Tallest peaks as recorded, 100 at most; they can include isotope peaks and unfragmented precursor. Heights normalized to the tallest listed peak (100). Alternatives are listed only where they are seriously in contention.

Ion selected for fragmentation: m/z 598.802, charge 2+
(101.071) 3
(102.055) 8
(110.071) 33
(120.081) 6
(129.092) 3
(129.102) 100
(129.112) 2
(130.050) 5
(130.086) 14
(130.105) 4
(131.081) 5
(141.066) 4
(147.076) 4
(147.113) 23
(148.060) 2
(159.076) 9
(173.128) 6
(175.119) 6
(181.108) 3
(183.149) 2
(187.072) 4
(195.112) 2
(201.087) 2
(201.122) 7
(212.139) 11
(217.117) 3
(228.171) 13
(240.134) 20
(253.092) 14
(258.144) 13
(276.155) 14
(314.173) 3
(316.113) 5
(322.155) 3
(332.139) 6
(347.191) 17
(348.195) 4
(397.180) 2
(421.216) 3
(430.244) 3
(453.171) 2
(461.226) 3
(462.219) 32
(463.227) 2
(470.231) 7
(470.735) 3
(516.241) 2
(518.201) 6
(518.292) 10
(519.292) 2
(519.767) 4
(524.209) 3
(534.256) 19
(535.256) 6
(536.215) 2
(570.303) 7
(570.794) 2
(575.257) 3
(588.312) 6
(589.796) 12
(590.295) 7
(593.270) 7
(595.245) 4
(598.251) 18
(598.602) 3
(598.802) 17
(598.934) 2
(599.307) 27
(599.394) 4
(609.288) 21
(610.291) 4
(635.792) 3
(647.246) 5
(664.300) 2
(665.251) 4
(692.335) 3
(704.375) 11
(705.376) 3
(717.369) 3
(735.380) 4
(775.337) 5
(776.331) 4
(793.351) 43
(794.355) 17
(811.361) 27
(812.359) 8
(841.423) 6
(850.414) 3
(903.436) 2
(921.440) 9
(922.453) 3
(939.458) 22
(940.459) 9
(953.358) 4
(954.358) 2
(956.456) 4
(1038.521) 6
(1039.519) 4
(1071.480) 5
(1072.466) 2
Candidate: GTVKWFN[+0.9840]SEK, moderate
Identified fragments: 129.102 -> y1-H2O, 793.351 -> y6-H2O, 811.361 -> y6, 147.113 -> y1, 939.458 -> y7, 240.134 -> b3-H2O, 598.802 -> prec²⁺, 794.355 -> y6-H2O+i, 276.155 -> y2, 130.086 -> y1-NH3, 258.144 -> b3, 589.796 -> prec-H2O²⁺, 921.440 -> b8, 940.459 -> y7+i, 159.076 -> b2, 102.055 -> imm. E, 812.359 -> y6+i, 470.231 -> y7²⁺, 590.295 -> prec-H2O²⁺+i, 120.081 -> imm. F, 1038.521 -> y8, 131.081 -> a2, 519.767 -> y8²⁺, 1039.519 -> y8+i, 141.066 -> b2-H2O, 470.735 -> y7²⁺+i, 461.226 -> b8²⁺, 536.215 -> int. WFN[+0.9840]S, 903.436 -> b8-H2O, 397.180 -> y6-H2O²⁺

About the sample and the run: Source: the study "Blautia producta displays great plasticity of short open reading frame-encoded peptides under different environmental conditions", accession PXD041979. The sample under study is from Blautia producta ATCC 27340 = DSM 2950. Cells were lysed by freeze-thaw in guanidine buffer. Large proteins were depleted by ACN precipitation with NaCl/TFA (acidic) or TEAB (basic). Samples were trypsin-digested for bottom-up C18 nanoLC-MS/MS (Q Exactive Plus, DDA HCD) or run intact by top-down C4 LC-FAIMS-MS/MS (Orbitrap Fusion Lumos). Conditions of this sample: strain: DSM 2950; genome: CP039126; material: cells; time: exponential phase; medium: YCFA; extract: low-molecular-weight fraction, basic depletion (ACN/TEAB). Digested with trypsin. Fragmentation technique: HCD.